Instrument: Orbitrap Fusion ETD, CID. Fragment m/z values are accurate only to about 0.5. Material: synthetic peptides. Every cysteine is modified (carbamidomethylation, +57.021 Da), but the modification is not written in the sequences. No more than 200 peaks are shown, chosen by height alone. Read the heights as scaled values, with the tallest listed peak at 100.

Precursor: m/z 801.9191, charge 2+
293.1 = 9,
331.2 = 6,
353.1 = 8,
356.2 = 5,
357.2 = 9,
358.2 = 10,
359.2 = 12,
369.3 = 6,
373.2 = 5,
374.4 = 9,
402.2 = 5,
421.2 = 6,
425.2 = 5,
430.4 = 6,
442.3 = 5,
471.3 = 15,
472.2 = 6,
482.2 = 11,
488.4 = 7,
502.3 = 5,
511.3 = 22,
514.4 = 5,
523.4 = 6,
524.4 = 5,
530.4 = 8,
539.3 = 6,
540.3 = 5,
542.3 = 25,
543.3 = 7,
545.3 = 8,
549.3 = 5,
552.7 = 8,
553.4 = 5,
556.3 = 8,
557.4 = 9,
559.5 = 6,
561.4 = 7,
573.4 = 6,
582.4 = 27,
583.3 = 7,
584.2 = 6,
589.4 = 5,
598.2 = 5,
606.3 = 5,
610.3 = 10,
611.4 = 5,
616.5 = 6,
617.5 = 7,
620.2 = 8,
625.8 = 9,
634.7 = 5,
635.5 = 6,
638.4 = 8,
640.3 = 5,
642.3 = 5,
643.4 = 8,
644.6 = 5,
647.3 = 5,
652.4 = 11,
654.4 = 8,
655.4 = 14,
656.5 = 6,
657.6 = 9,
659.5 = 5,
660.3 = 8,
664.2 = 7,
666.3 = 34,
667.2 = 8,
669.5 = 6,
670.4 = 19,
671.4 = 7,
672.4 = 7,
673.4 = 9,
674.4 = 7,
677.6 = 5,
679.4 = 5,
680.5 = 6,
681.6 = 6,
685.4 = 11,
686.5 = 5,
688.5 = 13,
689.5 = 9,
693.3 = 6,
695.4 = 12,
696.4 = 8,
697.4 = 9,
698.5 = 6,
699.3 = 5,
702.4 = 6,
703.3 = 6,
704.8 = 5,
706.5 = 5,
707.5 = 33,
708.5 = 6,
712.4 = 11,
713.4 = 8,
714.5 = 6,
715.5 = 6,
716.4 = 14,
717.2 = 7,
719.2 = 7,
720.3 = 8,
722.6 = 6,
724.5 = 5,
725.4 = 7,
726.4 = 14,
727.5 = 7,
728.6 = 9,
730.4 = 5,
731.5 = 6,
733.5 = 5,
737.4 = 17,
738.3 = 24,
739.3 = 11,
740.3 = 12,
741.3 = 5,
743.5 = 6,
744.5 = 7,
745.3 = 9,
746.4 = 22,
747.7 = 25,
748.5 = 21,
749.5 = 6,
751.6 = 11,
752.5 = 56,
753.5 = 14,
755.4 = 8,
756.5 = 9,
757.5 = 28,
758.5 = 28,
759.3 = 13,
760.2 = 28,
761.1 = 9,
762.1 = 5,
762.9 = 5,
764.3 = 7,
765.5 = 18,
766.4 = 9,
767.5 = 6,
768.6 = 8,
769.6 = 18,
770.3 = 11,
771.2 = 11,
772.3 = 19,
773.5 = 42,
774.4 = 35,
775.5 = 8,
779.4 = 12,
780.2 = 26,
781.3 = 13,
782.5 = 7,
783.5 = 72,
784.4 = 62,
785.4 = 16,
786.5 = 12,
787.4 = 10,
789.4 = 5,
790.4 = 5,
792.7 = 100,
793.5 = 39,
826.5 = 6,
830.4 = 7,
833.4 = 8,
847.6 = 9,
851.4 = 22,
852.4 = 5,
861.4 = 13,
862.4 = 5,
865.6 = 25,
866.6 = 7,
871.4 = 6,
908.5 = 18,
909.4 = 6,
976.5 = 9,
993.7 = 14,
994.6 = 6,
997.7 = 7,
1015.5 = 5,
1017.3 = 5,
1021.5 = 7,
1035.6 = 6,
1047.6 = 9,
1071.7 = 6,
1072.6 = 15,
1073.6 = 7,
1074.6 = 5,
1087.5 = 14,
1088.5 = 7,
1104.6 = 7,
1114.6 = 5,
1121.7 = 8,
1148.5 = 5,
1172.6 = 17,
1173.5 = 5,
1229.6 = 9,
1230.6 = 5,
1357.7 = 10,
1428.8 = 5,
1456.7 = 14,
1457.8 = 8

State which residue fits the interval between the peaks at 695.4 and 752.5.
The peaks are 57.1 apart, matching glycine (G) with residue mass 57.0.

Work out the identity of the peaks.
y3 +QVK at 374.4 | y4 +H at 511.3 | y5 +A at 582.4 | y6 +L at 695.4 | y7 +G at 752.5 | y8 +L at 865.6 | y9 +Q at 993.7 | y10 +Q at 1121.7 | y12++ +YE at 707.5 | b2 +(+42.01)-FY at 353.1 | b3 +E at 482.2 | b4 +Q at 610.3 | b5 +Q at 738.3 | b6 +L at 851.4 | b7 +G at 908.5 | b8 +L at 1021.5 | b10 +AH at 1229.6 | b11 +Q at 1357.7 | b12 +V at 1456.7 | y3-H2O at 356.2 | y3-NH3 at 357.2 | y9-NH3 at 976.5 | y10-NH3 at 1104.6 | b5-H2O at 720.3 | b6-H2O at 833.4 | precursor-H2O++ at 792.7 | y5 M+1 at 583.3 | b4 M+1 at 611.4 | b5 M+1 at 739.3 | y7 M+1 at 753.5 | b6 M+1 at 852.4 | y8 M+1 at 866.6 | b7 M+1 at 909.4 | y9 M+1 at 994.6 | b10 M+1 at 1230.6 | b12 M+1 at 1457.8

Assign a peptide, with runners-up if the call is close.
(+42.01)-FYEQQLGLAHQVK
Confidence: fairly confident, 85%

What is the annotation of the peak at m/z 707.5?
Ion y12++ is the peak at m/z 707.5: the last 12 residues (YEQQLGLAHQVK), charge 2+.

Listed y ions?
y3, y4, y5, y6, y7, y8, y9, y10 and y12.

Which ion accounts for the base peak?
m/z 792.7: precursor-H2O++, the whole peptide after loss of water.